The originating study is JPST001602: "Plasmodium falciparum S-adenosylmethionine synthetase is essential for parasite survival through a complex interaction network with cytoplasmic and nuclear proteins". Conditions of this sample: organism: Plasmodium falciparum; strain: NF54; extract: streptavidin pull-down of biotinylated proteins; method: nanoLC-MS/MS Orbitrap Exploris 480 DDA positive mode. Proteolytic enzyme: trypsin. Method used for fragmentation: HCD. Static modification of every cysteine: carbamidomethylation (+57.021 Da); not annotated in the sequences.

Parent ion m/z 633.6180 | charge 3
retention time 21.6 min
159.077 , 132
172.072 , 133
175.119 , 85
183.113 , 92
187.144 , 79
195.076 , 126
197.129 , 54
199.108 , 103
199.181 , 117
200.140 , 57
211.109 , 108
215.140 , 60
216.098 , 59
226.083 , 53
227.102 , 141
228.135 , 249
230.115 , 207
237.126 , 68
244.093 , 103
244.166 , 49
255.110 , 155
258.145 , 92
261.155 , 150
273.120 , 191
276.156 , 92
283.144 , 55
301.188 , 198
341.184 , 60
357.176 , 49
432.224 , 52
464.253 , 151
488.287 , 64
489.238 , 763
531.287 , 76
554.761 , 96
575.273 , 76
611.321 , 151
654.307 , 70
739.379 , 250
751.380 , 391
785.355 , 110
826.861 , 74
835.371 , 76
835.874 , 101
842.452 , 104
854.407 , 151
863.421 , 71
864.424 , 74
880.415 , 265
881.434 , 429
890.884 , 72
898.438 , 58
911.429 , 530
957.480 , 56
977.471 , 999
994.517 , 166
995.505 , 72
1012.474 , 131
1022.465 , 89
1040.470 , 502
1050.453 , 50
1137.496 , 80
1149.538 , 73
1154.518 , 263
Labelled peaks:
* 276.156 = y2
* 654.307 = y5
* 785.355 = y6
* 898.438 = y7
* 1012.474 = y8
* 1149.538 = y9
* 575.273 = y9++
* 835.371 = y13++
* 230.115 = b2
* 258.145 = y2-H2O
* 211.109 = y3-H2O++
* 826.861 = y13-NH3++
* 890.884 = y14-NH3++
* 835.874 = y13++ M+1
Call: TQENNYHNLMNTYEK
P(correct): 0.99
Modifications: none | Elemental formula: C80H119N23O29S | Theoretical neutral mass: 1897.8265 Da | Precursor error: +3.0 ppm | Share of listed intensity explained: 14% | Bonds covered: 7 of 14 | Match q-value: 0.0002 | Measured neutral mass: 1897.832 Da | Order not shown by the fragments: T1-Q2, E3-Y6, N11-Y13, E14-K15
Another precursor seems to contribute: SAMPEGYVQER/2 at m/z 633.79, with b2 159.077, y1 175.119, y3 432.224, y4 531.287, y6 751.380, y7 880.415, y8 977.471